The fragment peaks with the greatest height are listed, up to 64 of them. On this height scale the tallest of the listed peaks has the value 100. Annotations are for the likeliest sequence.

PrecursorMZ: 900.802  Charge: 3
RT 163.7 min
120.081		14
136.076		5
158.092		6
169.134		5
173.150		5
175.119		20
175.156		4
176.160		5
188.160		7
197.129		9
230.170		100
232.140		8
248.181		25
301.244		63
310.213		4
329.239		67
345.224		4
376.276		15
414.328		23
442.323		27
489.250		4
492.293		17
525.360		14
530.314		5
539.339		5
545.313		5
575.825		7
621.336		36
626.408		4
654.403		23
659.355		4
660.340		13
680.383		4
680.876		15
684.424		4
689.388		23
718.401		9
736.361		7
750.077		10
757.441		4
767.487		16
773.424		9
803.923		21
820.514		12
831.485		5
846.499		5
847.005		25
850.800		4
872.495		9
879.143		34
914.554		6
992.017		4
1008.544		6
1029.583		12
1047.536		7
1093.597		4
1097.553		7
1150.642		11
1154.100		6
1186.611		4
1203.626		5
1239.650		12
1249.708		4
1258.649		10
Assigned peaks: 175.119 y1 +R, 232.140 y2 +G, 345.224 y3 +L, 492.293 y4 +F, 621.336 y5 +E, 736.361 y6 +D, 1150.642 y8 +GK(tmt), 575.825 y8++, 1249.708 y9 +V, 689.388 y10++ +Q, 329.239 b1 +(tmt)-V, 442.323 b2 +I, 718.401 b4 +M(ox)E, 831.485 b5 +L, 158.092 y1-NH3, 680.383 y10-H2O++, 680.876 y10-NH3++, 525.360 b3-CH4SO, 654.403 b4-CH4SO, 767.487 b5-CH4SO, 914.554 b6-CH4SO, 1029.583 b7-CH4SO, 301.244 a1, 414.328 a2, 530.314 GK(tmt)D internal, 659.355 GK(tmt)DE internal, 120.081 imm F, 230.170 tag ion
Sequences that fit:
#1 (tmt)-VIM(ox)ELFDN(deam)DQVGK(tmt)DEFLGR (0.60)
#2 (tmt)-VIM(ox)ELFDNDQVGK(tmt)DEFLGR as its M+1 isotope (0.15)
Either deamidation, or the instrument picked a heavier isotope.
Precursor neutral mass: 2699.384 Da

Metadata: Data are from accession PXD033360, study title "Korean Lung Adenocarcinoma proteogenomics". Sample species: Homo sapiens. Conditions of this sample: material: lung tissue; clinical group: never-smoker lung adenocarcinoma without EGFR or ALK alteration; extract: tryptic peptides, high-pH reversed-phase fraction, global proteome; fraction: 5. Peptides were generated by digestion with trypsin. The peptide ions were fragmented by HCD; the mass spectrometer was Q Exactive.